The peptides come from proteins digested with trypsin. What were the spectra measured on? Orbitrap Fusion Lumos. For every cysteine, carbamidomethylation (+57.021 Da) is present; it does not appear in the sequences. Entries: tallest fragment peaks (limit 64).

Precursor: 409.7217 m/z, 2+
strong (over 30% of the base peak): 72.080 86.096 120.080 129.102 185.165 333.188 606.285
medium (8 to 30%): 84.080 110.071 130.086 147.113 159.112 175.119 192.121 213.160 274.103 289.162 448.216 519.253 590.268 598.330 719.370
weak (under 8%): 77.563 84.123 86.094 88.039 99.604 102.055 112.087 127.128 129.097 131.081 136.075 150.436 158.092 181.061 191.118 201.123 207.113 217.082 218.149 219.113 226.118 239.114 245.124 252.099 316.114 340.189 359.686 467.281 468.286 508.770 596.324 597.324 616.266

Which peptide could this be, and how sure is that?
* VLSADASR	confident

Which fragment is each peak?
imm V	72.080
imm L/I	86.096
imm D	88.039
imm R-NH3	112.087
y_1-NH3	158.092
y_1	175.119
a_2	185.165
int LS	201.123
b_2	213.160
y_2-NH3	245.124
int SAD	274.103
y_3	333.188
y_4	448.216
y_5	519.253
y_6	606.285
y_7	719.370

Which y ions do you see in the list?
y1, y3, y4, y5, y6 and y7.

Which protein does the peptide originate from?
Hemin-binding protein (PIOMA14_I_1548, A0A0S3UKL2), residues 91 to 98 (shared; other genes: 11).

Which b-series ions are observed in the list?
b2.

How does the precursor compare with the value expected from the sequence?
The calculated m/z equals 409.7220; accordingly, the error equals -0.7 ppm.